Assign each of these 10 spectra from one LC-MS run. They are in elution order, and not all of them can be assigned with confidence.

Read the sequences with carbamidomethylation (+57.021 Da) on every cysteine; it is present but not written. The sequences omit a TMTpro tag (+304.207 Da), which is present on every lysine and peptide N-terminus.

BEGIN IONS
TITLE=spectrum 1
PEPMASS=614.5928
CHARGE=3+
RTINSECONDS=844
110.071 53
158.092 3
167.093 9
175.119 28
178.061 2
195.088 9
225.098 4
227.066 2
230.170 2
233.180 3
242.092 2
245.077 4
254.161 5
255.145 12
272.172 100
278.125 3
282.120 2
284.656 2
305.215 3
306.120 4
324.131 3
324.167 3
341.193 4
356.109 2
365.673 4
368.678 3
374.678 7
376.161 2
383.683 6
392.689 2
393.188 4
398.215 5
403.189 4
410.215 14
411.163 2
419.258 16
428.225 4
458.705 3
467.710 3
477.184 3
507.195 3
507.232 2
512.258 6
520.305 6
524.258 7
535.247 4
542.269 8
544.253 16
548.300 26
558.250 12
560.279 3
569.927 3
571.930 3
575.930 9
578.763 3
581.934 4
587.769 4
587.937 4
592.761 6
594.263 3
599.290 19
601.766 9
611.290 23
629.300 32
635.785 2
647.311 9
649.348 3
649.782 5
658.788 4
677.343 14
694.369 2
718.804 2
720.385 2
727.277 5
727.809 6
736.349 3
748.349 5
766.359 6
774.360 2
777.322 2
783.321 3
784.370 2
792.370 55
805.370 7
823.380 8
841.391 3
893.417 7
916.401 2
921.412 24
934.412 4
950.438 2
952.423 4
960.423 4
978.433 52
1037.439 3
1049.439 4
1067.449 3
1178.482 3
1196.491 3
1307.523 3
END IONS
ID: NEEDEGHSNSS(ph)PR
Confidence: 95%
Modified residues: phosphorylation on S11
Precursor mass error: +0.9 ppm
Protein: Heterogeneous nuclear ribonucleoprotein D0 (HNRNPD, Q14103)
Residues: 73-85
Protein's organism: Homo sapiens
Order taken from the database: S10-S11
Peaks accounted for:
110.071: imm. H
158.092: y1-NH3
167.093: int GH-CO
175.119: y1
195.088: int GH
225.098: int HS
227.066: int ED-H2O
245.077: int ED
254.161: y2-H2O
255.145: y2-NH3
272.172: y2
282.120: int GHS
305.215: whole tag
306.120: int EGH-H2O
324.131: int EGH
341.193: y3-H3PO4
383.683: y7-H3PO4²⁺
411.163: int EGHS
419.258: b1
428.225: y4-H3PO4
520.305: a2
542.269: y5-H3PO4
548.300: b2
558.250: b7²⁺
581.934: precursor-H3PO4³⁺
592.761: b8-H2O²⁺
601.766: b8²⁺
629.300: y6-H3PO4
649.348: a3
649.782: b9-H2O²⁺
658.788: b9²⁺
677.343: b3
727.277: y6
766.359: y7-H3PO4
774.360: b4-H2O
792.370: b4
823.380: y8-H3PO4
893.417: a5
921.412: b5
950.438: a6
952.423: y9-H3PO4
960.423: b6-H2O
978.433: b6
1067.449: y10-H3PO4
1196.491: y11-H3PO4

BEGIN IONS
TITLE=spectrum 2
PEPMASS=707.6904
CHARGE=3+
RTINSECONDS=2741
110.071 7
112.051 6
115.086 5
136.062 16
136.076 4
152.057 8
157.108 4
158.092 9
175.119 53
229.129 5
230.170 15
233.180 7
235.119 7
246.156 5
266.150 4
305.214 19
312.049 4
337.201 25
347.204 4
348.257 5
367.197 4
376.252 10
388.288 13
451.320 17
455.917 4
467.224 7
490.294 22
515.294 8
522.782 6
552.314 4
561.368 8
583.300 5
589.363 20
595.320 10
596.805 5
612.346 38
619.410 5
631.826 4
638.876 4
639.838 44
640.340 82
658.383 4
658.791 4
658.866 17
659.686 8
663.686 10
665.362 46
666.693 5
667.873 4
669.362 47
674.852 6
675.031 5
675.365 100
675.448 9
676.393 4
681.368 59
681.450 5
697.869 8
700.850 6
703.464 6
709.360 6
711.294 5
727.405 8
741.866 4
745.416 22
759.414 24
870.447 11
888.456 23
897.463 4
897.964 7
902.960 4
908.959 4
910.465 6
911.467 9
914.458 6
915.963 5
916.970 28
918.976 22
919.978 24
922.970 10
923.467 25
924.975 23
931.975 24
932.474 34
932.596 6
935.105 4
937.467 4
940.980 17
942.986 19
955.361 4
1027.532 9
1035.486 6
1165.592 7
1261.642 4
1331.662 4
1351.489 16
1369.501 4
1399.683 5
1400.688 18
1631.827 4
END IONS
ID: ANVSS(ph)PHREFPPATAR
Confidence: 98%
Modified residues: phosphorylation on S5
Precursor mass error: +0.2 ppm
Protein: Proteasome inhibitor PI31 subunit (PSMF1, Q92530)
Residues: 149-164
Protein's organism: Homo sapiens
Order taken from the database: P6-H7, P12-A13
Peaks accounted for:
110.071: imm. H
157.108: y1-H2O
158.092: y1-NH3
175.119: y1
229.129: y2-NH3
246.156: y2
266.150: int PPA
305.214: whole tag
347.204: y3
348.257: a1
367.197: int PPAT
376.252: b1
490.294: b2
515.294: y5
522.782: y9²⁺
561.368: a3
589.363: b3
595.320: y6-NH3
612.346: y6
639.838: y11²⁺
658.383: b4-H2O
675.031: precursor-H3PO4³⁺
676.393: b4
745.416: b5-H3PO4
759.414: y7
870.447: y8-H2O
888.456: y8
1027.532: y9-NH3
1261.642: y11-NH3

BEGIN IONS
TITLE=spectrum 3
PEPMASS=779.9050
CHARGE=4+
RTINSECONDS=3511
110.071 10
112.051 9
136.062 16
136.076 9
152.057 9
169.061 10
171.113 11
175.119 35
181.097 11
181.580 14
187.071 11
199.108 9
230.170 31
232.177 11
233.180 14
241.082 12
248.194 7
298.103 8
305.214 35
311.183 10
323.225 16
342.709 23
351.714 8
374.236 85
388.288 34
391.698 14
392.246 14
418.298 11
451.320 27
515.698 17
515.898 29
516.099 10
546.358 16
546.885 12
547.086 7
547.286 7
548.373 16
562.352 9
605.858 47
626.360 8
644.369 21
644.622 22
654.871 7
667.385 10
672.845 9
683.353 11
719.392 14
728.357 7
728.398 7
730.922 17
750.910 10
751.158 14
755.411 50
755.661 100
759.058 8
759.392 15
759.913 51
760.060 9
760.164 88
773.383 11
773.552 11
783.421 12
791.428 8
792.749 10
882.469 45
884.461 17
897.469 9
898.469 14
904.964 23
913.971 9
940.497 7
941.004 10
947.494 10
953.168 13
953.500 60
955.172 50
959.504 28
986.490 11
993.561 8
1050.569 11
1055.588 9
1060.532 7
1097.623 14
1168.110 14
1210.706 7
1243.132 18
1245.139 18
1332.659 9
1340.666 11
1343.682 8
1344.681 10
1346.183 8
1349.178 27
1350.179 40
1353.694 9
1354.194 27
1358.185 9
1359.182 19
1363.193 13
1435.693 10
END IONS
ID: S(ph)PGRPTQGALGEQQDLSNTTSKR
Confidence: 90%
Modified residues: phosphorylation on S1
Precursor mass error: +0.0 ppm
Protein: Transcriptional activator GLI3 (GLI3, P10071)
Residues: 664-686
Protein's organism: Homo sapiens
Order taken from the database: P2-R4, P5-A9, G11-E12, Q13-D15, S17-K22
Peaks accounted for:
175.119: y1
305.214: whole tag
311.183: int PGR
342.709: b4-H3PO4²⁺
391.698: b4²⁺
605.858: y8²⁺
626.360: b10-H3PO4²⁺
654.871: b11-H3PO4²⁺
719.392: b12-H3PO4²⁺
755.411: precursor-H3PO4⁴⁺
755.661: precursor-H3PO4⁴⁺ isotope
783.421: b13-H3PO4²⁺
791.428: y11²⁺
882.469: y22³⁺
884.461: y13²⁺
904.964: b15-H3PO4²⁺
941.004: y14²⁺
993.561: y6-NH3
1097.623: y7
1168.110: y19²⁺
1210.706: y8
1332.659: b10-NH3

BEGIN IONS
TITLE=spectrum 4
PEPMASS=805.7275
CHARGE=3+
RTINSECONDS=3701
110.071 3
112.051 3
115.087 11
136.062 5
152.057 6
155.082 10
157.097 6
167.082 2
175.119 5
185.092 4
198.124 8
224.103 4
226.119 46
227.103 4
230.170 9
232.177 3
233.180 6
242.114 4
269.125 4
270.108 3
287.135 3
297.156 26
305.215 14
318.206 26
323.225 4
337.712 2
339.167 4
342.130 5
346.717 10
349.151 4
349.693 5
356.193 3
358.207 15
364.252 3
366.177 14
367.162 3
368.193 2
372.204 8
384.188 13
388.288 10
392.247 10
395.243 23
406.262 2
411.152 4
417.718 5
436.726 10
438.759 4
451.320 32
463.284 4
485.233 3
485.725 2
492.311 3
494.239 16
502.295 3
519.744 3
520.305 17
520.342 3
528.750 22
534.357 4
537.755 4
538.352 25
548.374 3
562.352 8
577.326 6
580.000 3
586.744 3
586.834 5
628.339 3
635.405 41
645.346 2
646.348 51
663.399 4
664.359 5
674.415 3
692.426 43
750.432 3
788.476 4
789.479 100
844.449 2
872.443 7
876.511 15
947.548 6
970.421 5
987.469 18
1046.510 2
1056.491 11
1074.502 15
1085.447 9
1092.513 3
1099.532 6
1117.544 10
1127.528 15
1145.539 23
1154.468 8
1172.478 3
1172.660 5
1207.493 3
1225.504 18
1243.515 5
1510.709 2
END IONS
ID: SQGS(ph)PEDSAPQASPGPSK
Confidence: 99%
Modified residues: phosphorylation on S4
Precursor mass error: -0.2 ppm
Protein: GEM-interacting protein (GMIP, Q9P107)
Residues: 231-248
Protein's organism: Homo sapiens
Order taken from the database: S4-E6, P10-Q11
Peaks accounted for:
155.082: int PG
157.097: int SP-CO
167.082: int SP-H2O
185.092: int SP
198.124: int PQ-CO
224.103: int SPG-H2O
226.119: int PQ
227.103: int PE
242.114: int SPG
269.125: int QAS-H2O
287.135: int QAS
297.156: int APQ
305.215: whole tag
318.206: y3²⁺
337.712: y4-H2O²⁺
339.167: int SPGP
342.130: int PED
346.717: y4²⁺
364.252: a1
368.193: int APQA
384.188: int SAPQ
392.247: b1
395.243: y5²⁺
438.759: y6²⁺
451.320: y1
492.311: a2
502.295: b2-H2O
520.305: b2
520.342: y2-H2O
538.352: y2
577.326: b3
586.834: y9²⁺
635.405: y3
646.348: b4-H3PO4
674.415: y4-H2O
692.426: y4
789.479: y5
872.443: b6-H3PO4
876.511: y6
947.548: y7
970.421: b6
987.469: b7-H3PO4
1074.502: b8-H3PO4
1085.447: b7
1145.539: b9-H3PO4
1154.468: b8-H2O
1172.478: b8
1172.660: y9
1225.504: b9-H2O
1243.515: b9

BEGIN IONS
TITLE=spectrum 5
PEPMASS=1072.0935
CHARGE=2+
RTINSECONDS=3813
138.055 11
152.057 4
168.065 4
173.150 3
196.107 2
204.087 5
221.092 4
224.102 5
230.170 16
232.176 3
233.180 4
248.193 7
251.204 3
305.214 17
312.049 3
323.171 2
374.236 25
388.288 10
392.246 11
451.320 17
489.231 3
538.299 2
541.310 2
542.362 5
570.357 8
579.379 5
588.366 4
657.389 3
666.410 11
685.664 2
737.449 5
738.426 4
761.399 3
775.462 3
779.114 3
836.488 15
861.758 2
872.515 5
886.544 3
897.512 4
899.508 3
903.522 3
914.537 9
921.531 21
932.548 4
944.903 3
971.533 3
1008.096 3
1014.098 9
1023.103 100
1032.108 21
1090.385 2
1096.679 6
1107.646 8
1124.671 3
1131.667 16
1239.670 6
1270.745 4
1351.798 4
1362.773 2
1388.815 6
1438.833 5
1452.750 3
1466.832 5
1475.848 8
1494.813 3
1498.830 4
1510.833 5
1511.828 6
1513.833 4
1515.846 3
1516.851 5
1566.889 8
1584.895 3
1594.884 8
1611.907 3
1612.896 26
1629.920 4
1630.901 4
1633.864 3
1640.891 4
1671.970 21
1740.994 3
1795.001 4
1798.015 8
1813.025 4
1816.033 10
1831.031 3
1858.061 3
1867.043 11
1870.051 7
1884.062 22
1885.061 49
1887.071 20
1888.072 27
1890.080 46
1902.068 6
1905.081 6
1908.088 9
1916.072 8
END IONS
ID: S(ph)PVSTRPLPSASQK
Confidence: 99%
Modified residues: phosphorylation on S1
Precursor mass error: +1.4 ppm
Protein: Protein LSM14 homolog A (LSM14A, Q8ND56)
Residues: 216-229
Protein's organism: Homo sapiens
Order taken from the database: P2-V3, T5-R6, P7-L8, P9-S10
Peaks accounted for:
305.214: whole tag
451.320: y1
541.310: int PVSTR
570.357: b3-H3PO4
579.379: y2
657.389: b4-H3PO4
666.410: y3
737.449: y4
738.426: y11²⁺
836.488: y13²⁺
903.522: y6-H2O
914.537: b6-H3PO4
921.531: y6
1023.103: precursor-H3PO4²⁺
1124.671: b8-H3PO4
1131.667: y8
1270.745: y9-NH3
1388.815: y10
1466.832: b12-H3PO4
1475.848: y11
1594.884: b13-H3PO4
1671.970: y13

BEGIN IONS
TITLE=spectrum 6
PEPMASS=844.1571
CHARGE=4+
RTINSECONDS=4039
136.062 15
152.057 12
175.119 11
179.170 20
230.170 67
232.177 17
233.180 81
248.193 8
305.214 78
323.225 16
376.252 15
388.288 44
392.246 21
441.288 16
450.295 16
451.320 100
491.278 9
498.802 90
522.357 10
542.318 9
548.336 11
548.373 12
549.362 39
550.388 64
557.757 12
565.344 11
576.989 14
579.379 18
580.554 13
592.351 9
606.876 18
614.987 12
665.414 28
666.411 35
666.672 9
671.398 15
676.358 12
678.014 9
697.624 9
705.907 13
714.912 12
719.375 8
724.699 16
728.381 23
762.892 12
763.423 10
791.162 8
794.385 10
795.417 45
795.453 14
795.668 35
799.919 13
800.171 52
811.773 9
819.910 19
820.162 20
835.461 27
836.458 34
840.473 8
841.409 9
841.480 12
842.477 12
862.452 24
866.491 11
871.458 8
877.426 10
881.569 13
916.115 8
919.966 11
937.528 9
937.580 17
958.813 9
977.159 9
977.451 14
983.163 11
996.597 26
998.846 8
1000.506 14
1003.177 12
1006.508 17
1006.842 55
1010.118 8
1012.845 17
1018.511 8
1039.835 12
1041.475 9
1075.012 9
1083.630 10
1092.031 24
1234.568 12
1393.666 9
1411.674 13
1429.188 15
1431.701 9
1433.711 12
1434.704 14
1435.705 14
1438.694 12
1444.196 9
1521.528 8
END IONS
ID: SGKNS(ph)QEDSEDS(ph)EDKDVK
Confidence: 65%
Other candidates: SGKNS(ph)QEDS(ph)EDSEDKDVK (20%); SGKNSQEDS(ph)EDS(ph)EDKDVK (10%)
These differ only in where the modification sits.
Protein: Nuclear ubiquitous casein and cyclin-dependent kinase substrate 1 (NUCKS1, Q9H1E3)
Residues: 50-67
Protein's organism: Homo sapiens
Peaks accounted for (best match):
305.214: whole tag
392.246: b1
441.288: b3²⁺
451.320: y1
549.362: y4²⁺
550.388: y2
606.876: y5²⁺
665.414: y3
671.398: y6²⁺
705.907: y7-H3PO4²⁺
763.423: y8-H3PO4²⁺
871.458: y10-H3PO4²⁺
881.569: b3

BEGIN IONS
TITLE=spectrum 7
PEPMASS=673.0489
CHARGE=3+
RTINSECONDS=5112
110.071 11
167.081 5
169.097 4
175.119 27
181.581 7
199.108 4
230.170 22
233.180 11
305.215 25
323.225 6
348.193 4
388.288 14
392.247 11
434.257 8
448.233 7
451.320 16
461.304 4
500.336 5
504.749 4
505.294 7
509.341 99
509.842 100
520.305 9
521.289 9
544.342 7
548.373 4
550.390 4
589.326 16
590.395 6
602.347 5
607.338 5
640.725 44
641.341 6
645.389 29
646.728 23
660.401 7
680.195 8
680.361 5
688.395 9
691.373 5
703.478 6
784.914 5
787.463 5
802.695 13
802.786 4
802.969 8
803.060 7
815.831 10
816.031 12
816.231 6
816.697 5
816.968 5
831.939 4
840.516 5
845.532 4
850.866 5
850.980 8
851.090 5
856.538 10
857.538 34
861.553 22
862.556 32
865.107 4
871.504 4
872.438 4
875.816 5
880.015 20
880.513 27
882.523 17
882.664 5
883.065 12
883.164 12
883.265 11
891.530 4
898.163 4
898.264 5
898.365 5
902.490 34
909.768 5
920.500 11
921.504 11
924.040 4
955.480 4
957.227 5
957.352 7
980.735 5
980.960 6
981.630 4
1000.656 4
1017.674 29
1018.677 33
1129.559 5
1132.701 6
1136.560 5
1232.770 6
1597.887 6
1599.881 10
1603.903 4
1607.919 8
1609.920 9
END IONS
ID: SQS(ph)VVDPTVLKR
Confidence: 99%
Modified residues: phosphorylation on S3
Precursor mass error: -0.9 ppm
Protein: Clavesin-2 (CLVS2, Q5SYC1)
Residues: 300-311
Protein's organism: Homo sapiens
Order taken from the database: S3-V5, P7-K11
Peaks accounted for:
175.119: y1
305.215: whole tag
392.247: b1
500.336: y6-H2O²⁺
509.341: y6²⁺
509.842: y6²⁺ isotope
520.305: b2
589.326: b3-H3PO4
590.395: y2-NH3
688.395: b4-H3PO4
703.478: y3-NH3
787.463: b5-H3PO4
902.490: b6-H3PO4
1000.656: y6-NH3
1017.674: y6
1018.677: y6 isotope
1132.701: y7

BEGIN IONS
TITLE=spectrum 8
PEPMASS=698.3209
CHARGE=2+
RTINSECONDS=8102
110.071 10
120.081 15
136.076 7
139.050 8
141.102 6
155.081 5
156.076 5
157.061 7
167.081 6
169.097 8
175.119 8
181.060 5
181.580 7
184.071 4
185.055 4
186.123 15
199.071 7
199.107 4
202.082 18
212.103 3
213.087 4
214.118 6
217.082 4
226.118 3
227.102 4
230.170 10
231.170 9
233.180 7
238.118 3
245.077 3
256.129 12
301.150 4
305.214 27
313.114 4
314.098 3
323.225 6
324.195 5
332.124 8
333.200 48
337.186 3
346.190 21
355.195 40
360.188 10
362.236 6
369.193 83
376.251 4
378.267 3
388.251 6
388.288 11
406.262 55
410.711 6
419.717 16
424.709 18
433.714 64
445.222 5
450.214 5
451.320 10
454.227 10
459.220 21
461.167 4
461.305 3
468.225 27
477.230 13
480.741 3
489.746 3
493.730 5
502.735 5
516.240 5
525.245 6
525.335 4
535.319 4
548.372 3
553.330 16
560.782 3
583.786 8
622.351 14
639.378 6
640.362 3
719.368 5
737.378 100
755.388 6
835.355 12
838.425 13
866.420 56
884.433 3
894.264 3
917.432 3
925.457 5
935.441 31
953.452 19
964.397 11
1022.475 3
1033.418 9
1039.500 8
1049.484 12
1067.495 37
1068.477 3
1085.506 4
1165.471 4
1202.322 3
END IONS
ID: TFS(ph)DESNVL
Confidence: 99%
Modified residues: phosphorylation on S3
Precursor mass error: -1.3 ppm
Protein: Phospholipid-transporting ATPase IG (ATP11C, Q8NB49)
Residues: 1124-1132
Protein's organism: Homo sapiens
Order taken from the database: S3-D4, S6-N7, V8-L9
Peaks accounted for:
120.081: imm. F
231.170: y2
301.150: int SNV
305.214: whole tag
378.267: a1
406.262: b1
525.335: a2
535.319: b2-H2O
553.330: b2
622.351: b3-H3PO4
737.378: b4-H3PO4
835.355: b4
866.420: b5-H3PO4
953.452: b6-H3PO4
964.397: b5
1033.418: b6-H2O
1067.495: b7-H3PO4
1165.471: b7

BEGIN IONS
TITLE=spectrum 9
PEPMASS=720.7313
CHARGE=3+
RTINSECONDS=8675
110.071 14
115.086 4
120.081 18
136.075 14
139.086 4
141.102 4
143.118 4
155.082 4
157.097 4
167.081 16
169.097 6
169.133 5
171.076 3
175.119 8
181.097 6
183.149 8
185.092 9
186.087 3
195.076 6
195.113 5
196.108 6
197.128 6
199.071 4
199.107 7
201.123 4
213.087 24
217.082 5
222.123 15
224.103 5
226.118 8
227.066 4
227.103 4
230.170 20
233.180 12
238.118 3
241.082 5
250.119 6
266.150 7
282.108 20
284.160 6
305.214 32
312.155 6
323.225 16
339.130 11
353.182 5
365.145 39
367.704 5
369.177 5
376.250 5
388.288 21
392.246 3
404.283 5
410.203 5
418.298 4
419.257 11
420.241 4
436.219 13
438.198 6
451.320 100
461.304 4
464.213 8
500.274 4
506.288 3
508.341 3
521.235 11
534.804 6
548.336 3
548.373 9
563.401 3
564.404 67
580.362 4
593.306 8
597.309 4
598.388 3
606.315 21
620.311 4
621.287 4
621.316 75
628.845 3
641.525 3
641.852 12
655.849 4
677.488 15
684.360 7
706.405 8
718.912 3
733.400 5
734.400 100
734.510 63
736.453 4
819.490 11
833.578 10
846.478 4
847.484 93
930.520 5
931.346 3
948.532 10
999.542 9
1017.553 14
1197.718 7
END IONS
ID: NSDLLTS(ph)PDVGLLK
Confidence: 98%
Modified residues: phosphorylation on S7
Precursor mass error: -0.7 ppm
Protein: Transcription factor Jun (JUN, P05412)
Residues: 57-70
Protein's organism: Homo sapiens
Order taken from the database: S7-D9
Peaks accounted for:
157.097: int VG
185.092: int PD-CO
213.087: int PD
305.214: whole tag
312.155: int PDV
369.177: int PDVG
419.257: b1
451.320: y1
506.288: b2
564.404: y2
621.316: b3
677.488: y3
706.405: a4
734.400: b4
734.510: y4
819.490: a5
833.578: y5
847.484: b5
930.520: b6-H2O
948.532: b6
1017.553: b7-H3PO4

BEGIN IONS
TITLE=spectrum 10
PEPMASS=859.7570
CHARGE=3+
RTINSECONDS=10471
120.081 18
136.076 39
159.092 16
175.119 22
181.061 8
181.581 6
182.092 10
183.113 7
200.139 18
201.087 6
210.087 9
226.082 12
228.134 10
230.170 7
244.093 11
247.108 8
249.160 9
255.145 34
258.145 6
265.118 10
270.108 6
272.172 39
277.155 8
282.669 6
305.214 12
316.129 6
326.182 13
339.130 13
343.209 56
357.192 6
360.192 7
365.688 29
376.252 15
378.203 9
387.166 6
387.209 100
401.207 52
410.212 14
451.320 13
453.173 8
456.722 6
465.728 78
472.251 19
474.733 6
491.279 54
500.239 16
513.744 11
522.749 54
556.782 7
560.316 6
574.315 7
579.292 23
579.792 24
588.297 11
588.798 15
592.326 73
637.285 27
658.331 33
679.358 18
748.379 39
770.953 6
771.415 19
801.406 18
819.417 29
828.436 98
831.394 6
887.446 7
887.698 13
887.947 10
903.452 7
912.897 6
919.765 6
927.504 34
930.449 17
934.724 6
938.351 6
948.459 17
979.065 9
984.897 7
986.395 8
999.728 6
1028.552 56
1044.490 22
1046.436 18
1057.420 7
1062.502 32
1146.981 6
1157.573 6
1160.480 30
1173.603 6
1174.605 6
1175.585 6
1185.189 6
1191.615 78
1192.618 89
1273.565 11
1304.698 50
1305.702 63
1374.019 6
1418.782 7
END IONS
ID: ADTSS(ph)AENILYTVGLWEAPR
Confidence: 95%
Modified residues: phosphorylation on S5
Precursor mass error: +0.3 ppm
Protein: Protein Shroom2 (SHROOM2, Q13796)
Residues: 227-246
Protein's organism: Homo sapiens
Order taken from the database: S5-E7
Peaks accounted for:
136.076: imm. Y
159.092: imm. W
175.119: y1
200.139: int NI-CO
201.087: int AE
226.082: int EN-H2O
228.134: int NI
244.093: int EN
247.108: int YT-H2O
249.160: int LY-CO
255.145: y2-NH3
258.145: int TVG
265.118: int YT
272.172: y2
277.155: int LY
305.214: whole tag
316.129: int WE
326.182: y3-NH3
343.209: y3
357.192: int GLW
360.192: int LYT-H2O
376.252: b1
378.203: int LYT
387.166: int WEA
472.251: y4
491.279: b2
574.315: b3-H2O
592.326: b3
658.331: y5
679.358: b4
748.379: b5-H3PO4
771.415: y6
819.417: b6-H3PO4
828.436: y7
927.504: y8
948.459: b7-H3PO4
1028.552: y9
1046.436: b7
1062.502: b8-H3PO4
1160.480: b8
1173.603: y10-H2O
1174.605: y10-H2O isotope
1175.585: b9-H3PO4
1191.615: y10
1192.618: y10 isotope
1273.565: b9
1304.698: y11
1305.702: y11 isotope

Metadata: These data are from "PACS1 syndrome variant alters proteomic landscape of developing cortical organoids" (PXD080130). The sample comes from Homo sapiens. Organoids were sonicated and digested with trypsin on S-Traps, then labelled in five TMTpro 16-plexes with a pooled reference channel. Peptides were split for high-pH reverse-phase fractionation (8 fractions) and Fe-NTA phosphopeptide enrichment (5 fractions), then analysed on an Orbitrap Fusion Lumos. Conditions of this sample: material: cortical organoids. The digestion used trypsin. Fragmentation was carried out by HCD, with Orbitrap Fusion Lumos as the instrument.